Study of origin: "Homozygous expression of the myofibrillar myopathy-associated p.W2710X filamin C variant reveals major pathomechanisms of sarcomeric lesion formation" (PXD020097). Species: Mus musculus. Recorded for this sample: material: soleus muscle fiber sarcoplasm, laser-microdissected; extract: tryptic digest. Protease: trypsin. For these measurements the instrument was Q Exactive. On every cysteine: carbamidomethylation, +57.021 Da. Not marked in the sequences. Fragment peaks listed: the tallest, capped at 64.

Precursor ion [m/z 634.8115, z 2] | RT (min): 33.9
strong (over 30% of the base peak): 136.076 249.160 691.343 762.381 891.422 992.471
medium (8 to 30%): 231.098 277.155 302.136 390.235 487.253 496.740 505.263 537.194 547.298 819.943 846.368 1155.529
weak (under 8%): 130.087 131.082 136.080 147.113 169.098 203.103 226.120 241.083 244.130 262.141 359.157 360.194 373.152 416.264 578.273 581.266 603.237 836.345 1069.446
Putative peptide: LYTEAWDKDK [99%]
Elemental formula: C58H85N13O19; Precursor error: -0.0 ppm; Share of listed intensity explained: 83%; Backbone bonds with an ion: 9 of 9; Source protein: Nebulin (Neb, A0A571BF58); Taxon: Mus musculus; Observed mass: 1267.608 Da
Assignments: 130.087 y1-NH3, 136.076 imm. Y, 147.113 y1, 203.103 int. TE-CO, 231.098 int. TE, 244.130 y2-H2O, 249.160 a2, 262.141 y2, 277.155 b2, 302.136 int. TEA, 359.157 int. DKD, 360.194 b3-H2O, 373.152 int. AWD, 390.235 y3, 487.253 y4-H2O, 496.740 y8(2+), 505.263 y4, 691.343 y5, 762.381 y6, 891.422 y7, 992.471 y8, 1155.529 y9